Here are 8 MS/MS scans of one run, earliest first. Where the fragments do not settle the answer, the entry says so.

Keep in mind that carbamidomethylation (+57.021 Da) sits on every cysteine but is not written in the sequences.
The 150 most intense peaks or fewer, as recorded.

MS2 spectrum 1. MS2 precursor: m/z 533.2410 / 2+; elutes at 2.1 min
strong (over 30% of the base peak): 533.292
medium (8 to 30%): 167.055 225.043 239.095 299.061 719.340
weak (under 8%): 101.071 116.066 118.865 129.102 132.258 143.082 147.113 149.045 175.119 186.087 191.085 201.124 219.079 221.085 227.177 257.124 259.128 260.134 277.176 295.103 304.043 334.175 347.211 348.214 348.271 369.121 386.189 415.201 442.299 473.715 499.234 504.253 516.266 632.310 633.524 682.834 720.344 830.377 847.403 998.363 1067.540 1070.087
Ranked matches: not identified

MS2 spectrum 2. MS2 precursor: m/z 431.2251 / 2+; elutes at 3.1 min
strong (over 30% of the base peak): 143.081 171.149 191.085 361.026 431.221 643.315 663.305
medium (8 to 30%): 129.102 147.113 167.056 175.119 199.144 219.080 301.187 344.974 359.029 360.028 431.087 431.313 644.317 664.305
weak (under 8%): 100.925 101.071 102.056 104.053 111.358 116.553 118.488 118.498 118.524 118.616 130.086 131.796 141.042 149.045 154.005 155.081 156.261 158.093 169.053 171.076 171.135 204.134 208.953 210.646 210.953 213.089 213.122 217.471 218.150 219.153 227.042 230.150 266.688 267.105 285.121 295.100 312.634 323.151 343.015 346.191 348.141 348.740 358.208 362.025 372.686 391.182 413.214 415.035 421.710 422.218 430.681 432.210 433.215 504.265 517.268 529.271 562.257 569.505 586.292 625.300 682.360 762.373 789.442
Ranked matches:
- VVTESNGR - moderate
Matched peaks: 102.06 E immonium, 158.09 y1-NH3, 171.15 a2, 175.12 y1, 199.14 b2, 323.15 y6-H2O++, 372.69 y7-H2O++, 422.22 p-H2O++, 431.22 p++, 433.22 y4, 562.26 y5, 663.31 y6, 664.31 y6 iso1, 762.37 y7

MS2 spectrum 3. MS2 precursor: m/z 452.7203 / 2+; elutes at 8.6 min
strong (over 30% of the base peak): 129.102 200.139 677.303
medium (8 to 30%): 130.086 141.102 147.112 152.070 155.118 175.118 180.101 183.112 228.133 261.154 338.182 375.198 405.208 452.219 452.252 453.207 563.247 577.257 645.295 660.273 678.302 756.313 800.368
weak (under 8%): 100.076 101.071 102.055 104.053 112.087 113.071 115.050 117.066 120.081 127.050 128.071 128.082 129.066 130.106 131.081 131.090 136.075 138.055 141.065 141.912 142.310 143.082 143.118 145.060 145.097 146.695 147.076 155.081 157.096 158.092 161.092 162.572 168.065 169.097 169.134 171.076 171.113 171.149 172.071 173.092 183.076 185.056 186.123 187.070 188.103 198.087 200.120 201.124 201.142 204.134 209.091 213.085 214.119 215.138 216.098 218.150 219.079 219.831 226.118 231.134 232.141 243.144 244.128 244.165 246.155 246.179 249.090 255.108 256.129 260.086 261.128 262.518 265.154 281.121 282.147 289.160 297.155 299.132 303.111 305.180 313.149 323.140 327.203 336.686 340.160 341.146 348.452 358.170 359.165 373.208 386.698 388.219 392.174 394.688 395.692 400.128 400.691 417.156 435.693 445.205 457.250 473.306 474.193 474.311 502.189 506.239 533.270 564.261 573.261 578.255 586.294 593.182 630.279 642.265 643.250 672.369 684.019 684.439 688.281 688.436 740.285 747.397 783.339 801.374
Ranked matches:
- NINGMNNK - high
Modified residues: none; Precursor mass error: +3.1 ppm; Bonds covered: 5 of 7
Matched peaks: 104.05 M immonium, 129.10 y1-H2O, 130.09 y1-NH3, 130.11 y1-H2O iso1, 131.09 y1-NH3 iso1, 147.11 y1, 200.14 a2, 201.14 a2 iso1, 228.13 b2, 243.14 y2-H2O, 244.13 y2-NH3, 261.15 y2, 303.11 int(NGM), 358.17 y3-NH3, 375.20 y3, 417.16 int(NGMN), 506.24 y4, 660.27 y6-NH3, 677.30 y6, 678.30 y6 iso1

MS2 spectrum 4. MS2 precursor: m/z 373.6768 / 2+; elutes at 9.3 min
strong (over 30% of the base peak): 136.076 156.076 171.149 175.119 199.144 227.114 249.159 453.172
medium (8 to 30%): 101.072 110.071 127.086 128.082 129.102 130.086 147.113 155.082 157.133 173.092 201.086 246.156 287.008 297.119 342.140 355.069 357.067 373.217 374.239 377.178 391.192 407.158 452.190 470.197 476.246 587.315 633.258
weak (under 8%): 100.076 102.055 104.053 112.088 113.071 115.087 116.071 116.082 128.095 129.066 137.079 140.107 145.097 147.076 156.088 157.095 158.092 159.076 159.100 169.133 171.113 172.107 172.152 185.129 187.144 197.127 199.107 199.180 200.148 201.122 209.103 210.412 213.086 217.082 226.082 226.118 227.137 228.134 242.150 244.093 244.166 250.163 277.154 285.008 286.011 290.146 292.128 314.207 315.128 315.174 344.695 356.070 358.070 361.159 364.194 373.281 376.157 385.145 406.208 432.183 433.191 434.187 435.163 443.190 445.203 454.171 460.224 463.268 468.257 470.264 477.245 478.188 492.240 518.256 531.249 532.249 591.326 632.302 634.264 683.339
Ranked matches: unassigned

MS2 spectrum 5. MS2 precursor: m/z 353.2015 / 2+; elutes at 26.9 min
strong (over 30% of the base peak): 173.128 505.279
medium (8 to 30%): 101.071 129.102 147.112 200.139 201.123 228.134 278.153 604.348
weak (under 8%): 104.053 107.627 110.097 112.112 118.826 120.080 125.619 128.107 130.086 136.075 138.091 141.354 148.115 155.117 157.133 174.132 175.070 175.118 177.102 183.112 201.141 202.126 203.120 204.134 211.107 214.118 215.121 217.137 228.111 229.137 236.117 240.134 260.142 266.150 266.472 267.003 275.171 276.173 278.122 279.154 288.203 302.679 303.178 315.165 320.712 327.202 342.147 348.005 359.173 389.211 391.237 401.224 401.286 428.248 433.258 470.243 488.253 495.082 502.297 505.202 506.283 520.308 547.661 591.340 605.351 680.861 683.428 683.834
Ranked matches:
- TVMIGGK - low
Matched peaks: 104.05 M immonium, 129.10 y1-H2O, 130.09 y1-NH3, 147.11 y1, 148.12 y1 iso1, 173.13 a2, 174.13 a2 iso1, 183.11 b2-H2O, 201.12 b2, 202.13 b2 iso1, 204.13 y2, 228.13 int(IGG), 229.14 int(IGG) iso1, 302.68 y6++, 303.18 y6++ iso1, 359.17 int(MIGG), 401.22 int(VMIG), 488.25 y5-NH3, 505.28 y5, 506.28 y5 iso1, 604.35 y6, 605.35 y6 iso1

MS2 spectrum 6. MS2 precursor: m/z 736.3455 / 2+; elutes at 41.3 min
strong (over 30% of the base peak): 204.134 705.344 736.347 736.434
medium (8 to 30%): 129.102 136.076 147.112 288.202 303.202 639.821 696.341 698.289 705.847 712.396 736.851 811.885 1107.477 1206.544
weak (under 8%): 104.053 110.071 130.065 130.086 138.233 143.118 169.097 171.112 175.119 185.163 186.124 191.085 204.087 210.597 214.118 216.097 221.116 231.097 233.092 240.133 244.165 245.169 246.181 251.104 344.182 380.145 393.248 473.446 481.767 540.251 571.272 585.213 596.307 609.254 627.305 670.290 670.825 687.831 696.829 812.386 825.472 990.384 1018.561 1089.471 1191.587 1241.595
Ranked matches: no peptide assigned

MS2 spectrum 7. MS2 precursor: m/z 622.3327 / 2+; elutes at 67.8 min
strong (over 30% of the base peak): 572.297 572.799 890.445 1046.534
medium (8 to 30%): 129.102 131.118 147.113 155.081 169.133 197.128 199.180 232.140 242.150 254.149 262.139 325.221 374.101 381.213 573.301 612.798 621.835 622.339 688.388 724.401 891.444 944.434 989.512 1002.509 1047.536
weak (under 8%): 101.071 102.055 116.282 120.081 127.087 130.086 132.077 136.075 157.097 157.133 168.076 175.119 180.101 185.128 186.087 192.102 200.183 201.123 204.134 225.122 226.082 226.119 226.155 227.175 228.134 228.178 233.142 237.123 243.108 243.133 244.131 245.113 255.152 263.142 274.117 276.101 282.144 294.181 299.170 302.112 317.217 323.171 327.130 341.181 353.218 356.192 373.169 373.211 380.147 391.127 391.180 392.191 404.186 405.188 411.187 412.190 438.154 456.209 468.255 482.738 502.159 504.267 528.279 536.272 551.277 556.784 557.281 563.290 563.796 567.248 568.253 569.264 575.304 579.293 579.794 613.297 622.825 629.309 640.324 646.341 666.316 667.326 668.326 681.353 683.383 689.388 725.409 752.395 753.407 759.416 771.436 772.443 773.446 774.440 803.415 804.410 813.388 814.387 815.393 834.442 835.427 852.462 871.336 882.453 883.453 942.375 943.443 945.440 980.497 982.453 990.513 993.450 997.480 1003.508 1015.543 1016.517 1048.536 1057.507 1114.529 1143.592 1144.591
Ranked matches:
- VPGVSDLALEDK at M+1 - high
Modified residues: none; Bonds covered: 11 of 11
Matched peaks: 102.06 E immonium, 127.09 int(PG-CO), 129.10 y1-H2O, 130.09 y1-NH3, 147.11 y1, 155.08 int(PG), 157.10 int(GV), 157.13 int(LA-CO), 169.13 a2, 185.13 int(LA), 197.13 b2, 225.12 int(LE-H2O), 226.16 a3, 243.13 int(LE), 244.13 y2-H2O, 245.11 y2-NH3, 254.15 b3, 255.15 b3 iso1, 262.14 y2, 263.14 y2 iso1, 325.22 a4, 341.18 int(PGVS), 353.22 b4, 373.17 y3-H2O, 391.18 y3, 456.21 int(PGVSD), 504.27 y4, 563.29 y11-H2O++, 563.80 y11-H2O++ iso1, 572.30 y11++, 572.80 y11++ iso1, 573.30 y11++ iso2, 575.30 y5, 621.84 p++, 622.34 p++ iso1, 688.39 y6, 689.39 y6 iso1, 803.42 y7, 890.45 y8, 891.44 y8 iso1, 989.51 y9, 990.51 y9 iso1, 1046.53 y10, 1047.54 y10 iso1, 1048.54 y10 iso2, 1143.59 y11, 1144.59 y11 iso1

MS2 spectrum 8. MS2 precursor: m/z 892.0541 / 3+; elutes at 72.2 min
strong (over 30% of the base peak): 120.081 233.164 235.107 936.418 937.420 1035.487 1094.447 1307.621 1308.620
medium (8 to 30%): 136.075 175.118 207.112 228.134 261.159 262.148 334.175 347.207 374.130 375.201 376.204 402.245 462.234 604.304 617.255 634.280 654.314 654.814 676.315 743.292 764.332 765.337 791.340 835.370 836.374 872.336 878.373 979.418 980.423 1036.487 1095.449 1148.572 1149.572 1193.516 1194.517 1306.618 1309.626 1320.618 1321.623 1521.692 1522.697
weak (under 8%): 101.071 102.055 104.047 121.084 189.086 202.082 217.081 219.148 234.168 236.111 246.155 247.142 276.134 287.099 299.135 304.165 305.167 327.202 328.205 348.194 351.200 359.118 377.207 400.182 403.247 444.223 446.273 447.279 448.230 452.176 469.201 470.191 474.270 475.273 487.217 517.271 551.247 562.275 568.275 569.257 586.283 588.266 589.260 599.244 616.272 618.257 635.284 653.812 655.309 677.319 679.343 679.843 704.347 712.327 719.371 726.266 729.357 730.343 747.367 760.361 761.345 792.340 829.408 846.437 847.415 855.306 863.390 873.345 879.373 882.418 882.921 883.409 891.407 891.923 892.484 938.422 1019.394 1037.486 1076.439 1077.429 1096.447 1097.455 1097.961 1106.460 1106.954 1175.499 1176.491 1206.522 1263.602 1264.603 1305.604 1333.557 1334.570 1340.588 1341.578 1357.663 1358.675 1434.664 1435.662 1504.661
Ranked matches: unassigned

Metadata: Source organism: Marchantia polymorpha. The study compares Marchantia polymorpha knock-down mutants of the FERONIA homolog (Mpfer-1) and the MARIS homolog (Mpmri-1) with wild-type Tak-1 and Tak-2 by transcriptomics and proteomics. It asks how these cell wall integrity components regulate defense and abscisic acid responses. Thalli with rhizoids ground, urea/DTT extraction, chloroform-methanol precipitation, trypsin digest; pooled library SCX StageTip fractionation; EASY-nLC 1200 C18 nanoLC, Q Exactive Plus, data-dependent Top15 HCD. Recorded for this sample: run type: fraction series; material: thallus with rhizoids; pooled conditions: Tak-1, Tak-2, Mpfer-1, Mpmri-1; extract: strong cation exchange fractionation; fraction: SCX fraction 5. Cleavage enzyme: trypsin. Spectra from Q Exactive Plus, fragmentation method HCD.